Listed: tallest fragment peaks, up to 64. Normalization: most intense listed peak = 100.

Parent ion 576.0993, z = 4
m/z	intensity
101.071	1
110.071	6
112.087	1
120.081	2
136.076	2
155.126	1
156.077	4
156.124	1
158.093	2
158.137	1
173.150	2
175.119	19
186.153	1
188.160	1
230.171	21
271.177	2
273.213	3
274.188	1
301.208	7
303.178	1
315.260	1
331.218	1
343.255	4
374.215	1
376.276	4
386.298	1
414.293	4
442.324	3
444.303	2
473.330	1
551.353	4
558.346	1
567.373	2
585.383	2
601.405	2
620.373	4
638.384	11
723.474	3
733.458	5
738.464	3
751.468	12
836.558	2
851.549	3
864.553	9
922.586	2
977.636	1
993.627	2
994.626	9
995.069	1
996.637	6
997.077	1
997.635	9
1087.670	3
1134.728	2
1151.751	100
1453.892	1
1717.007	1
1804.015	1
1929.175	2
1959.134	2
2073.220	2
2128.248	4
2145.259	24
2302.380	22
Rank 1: [TMT6plex]-IIELEK[TMT6plex]QK[TMT6plex]EEAQR (strong, 90%)
Chemical formula: C93[13C]12H180N23[15N]3O30 | Theoretical neutral mass: 2300.3672 Da | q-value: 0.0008 | Species: Homo sapiens
Peak annotations: 175.12: y1; 303.18: y2; 374.22: y3; 1717.01: y10; 1959.13: y12; 343.26: b1; 585.38: b3; 158.09: y1-NH3; 567.37: b3-H2O; 315.26: a1; 101.07: immonium Q; 112.09: immonium R-NH3; 230.17: tag ion

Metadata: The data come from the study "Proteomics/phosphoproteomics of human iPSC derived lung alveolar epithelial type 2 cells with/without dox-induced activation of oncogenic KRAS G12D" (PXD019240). The material is from Homo sapiens. Sample conditions: strain: iPSC line with NKX2-1 GFP and SFTPC tdTomato reporters; material: iPSC-derived alveolar epithelial type 2 cells; genotype: doxycycline-inducible KRAS G12D in AAVS1; extract: whole proteome; tmt mix: doxycycline vs vehicle. Proteins were digested with trypsin. Instrument for these spectra: Q Exactive HF-X. The peak lists were processed by MaxQuant, which moves fragments of known charge to their 1+ m/z.